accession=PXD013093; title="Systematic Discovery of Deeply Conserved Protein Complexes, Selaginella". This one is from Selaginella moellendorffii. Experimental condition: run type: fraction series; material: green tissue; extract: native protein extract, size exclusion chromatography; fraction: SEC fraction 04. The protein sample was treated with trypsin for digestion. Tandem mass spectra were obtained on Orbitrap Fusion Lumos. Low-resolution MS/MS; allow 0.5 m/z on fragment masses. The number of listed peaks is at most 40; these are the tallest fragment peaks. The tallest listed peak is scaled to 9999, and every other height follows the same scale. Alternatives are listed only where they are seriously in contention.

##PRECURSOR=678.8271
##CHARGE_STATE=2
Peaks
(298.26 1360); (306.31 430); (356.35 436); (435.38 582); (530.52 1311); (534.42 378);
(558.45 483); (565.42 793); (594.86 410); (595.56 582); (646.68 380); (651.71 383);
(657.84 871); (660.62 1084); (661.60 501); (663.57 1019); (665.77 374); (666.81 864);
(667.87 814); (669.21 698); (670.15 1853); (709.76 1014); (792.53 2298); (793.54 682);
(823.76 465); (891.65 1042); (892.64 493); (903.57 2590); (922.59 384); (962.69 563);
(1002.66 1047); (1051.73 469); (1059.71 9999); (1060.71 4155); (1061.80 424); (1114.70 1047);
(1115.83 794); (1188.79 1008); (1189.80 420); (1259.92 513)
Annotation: 298.26 [b3] | 306.31 [y2] | 435.38 [y3] | 530.52 [y9++] | 534.42 [y4] | 565.42 [b6] | 663.57 [y5] | 670.15 [precursor-H2O++] | 792.53 [y6] | 793.54 [y6 isotope] | 823.76 [b8] | 891.65 [y7] | 892.64 [y7 isotope] | 922.59 [b9] | 962.69 [y8] | 1051.73 [b10] | 1059.71 [y9] | 1060.71 [y9 isotope] | 1188.79 [y10] | 1189.80 [y10 isotope] | 1259.92 [y11]
Leading candidate: PAEPAVEEVEMR
Confidence: secure, 99%
PTMs: none | Elemental formula: C57H93N15O21S | Monoisotopic mass: 1355.6391 Da | Explained intensity: 67% | Bond coverage: 10 of 11 | Protein match: Uncharacterized protein (SELMODRAFT_425597, D8STM0) | Residues: 985-996 | Neutral mass: 1355.640 Da | Stretches of unproven order: M11-R12